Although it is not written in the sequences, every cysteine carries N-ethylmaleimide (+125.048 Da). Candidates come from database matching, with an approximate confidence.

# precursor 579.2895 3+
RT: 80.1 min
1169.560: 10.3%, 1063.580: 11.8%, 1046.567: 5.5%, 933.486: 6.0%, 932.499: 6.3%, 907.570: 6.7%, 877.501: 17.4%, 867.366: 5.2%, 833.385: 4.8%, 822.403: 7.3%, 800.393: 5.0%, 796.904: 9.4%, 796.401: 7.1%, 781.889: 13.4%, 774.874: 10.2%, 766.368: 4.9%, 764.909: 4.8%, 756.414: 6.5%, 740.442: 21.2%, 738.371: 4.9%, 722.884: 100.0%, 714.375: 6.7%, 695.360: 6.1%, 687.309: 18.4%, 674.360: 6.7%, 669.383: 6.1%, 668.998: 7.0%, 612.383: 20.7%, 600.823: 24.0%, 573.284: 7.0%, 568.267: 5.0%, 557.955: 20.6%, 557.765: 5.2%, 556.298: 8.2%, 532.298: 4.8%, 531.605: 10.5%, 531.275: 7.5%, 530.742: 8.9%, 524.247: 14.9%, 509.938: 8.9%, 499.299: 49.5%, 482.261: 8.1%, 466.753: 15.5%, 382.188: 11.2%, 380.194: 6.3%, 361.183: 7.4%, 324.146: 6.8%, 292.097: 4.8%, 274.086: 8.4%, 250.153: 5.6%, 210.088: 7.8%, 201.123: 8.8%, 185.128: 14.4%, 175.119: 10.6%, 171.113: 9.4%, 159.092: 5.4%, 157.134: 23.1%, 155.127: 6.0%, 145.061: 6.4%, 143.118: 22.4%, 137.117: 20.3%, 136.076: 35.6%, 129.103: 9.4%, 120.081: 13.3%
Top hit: GSM(ox)PFHWHQLPNLR 99%
PTMs: oxidation on M3
Theoretical neutral mass: 1734.8413 Da
Error: +3.1 ppm
Intensity explained: 51%
Bond coverage: 10 of 13
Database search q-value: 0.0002
Protein: Phosphatidylinositol-3-phosphatase SAC1 (Sac1, Q9W0I6)
Residues: 257-270
Precursor neutral mass: 1734.847 Da
Fragment annotation: 120.081 [imm F] | 145.061 [b2] | 159.092 [imm W] | 175.119 [y1] | 250.153 [y4++] | 274.086 [b3-H2O] | 292.097 [b3] | 324.146 [int. HW] | 382.188 [int. PFH] | 482.261 [y11+++] | 499.299 [y4] | 532.298 [y8++] | 557.955 [parent-CH4SO+++] | 568.267 [int. PFHW] | 573.284 [parent-H2O+++] | 600.823 [y9++] | 612.383 [y5] | 674.360 [y10++] | 714.375 [y11-NH3++] | 722.884 [y11++] | 740.442 [y6] | 796.401 [y12++] | 796.904 [y12++ M+1] | 833.385 [int. PFHWHQ] | 877.501 [y7] | 1063.580 [y8]

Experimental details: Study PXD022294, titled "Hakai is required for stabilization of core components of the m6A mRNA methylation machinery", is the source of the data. The sample under study is from Drosophila melanogaster. Sample conditions: strain: S2R+; material: cells; silac mix: Hakai knockdown (heavy) vs lacZ control knockdown (light), forward. Digestion protease: trypsin. How were the spectra acquired? On Q Exactive Plus, using HCD.